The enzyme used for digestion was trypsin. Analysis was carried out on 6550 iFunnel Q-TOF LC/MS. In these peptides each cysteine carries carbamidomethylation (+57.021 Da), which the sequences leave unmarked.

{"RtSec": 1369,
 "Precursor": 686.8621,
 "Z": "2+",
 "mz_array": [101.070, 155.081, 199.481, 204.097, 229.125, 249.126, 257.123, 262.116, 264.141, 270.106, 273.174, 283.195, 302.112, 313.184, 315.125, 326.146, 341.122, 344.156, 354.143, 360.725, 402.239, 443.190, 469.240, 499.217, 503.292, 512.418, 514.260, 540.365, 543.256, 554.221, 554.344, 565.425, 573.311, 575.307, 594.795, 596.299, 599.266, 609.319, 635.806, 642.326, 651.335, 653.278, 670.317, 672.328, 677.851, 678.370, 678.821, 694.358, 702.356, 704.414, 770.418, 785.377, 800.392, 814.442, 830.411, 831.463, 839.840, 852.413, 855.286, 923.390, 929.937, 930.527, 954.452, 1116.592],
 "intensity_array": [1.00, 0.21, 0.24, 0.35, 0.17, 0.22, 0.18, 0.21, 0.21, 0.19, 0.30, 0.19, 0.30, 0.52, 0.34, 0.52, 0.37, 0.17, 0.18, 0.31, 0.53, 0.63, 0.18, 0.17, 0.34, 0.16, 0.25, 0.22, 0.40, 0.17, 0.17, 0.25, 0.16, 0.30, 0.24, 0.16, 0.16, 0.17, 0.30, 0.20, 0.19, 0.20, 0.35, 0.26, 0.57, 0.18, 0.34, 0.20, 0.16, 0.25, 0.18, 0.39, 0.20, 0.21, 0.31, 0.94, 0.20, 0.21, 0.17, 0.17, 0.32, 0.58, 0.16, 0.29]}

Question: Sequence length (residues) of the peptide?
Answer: Residues: 15.

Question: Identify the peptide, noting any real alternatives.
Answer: AGGADAVQTVTGGLR (very high)

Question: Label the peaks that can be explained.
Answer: y4 at 402.239, y5 at 503.292, y8 at 831.463, y9 at 930.527, y11 at 1116.592, y14^2+ at 651.335, b4 at 257.123, b6 at 443.190, b8 at 670.317, y8-NH3 at 814.442, y14-H2O^2+ at 642.326, b5-H2O at 354.143, b8-NH3 at 653.278, b10-H2O at 852.413, b11-NH3 at 954.452, a2 at 101.070, p-H2O^2+ at 677.851

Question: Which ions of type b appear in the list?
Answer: b4, b6 and b8.

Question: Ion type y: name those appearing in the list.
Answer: y4, y5, y8, y9, y11 and y14.

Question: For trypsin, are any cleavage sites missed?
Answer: None present.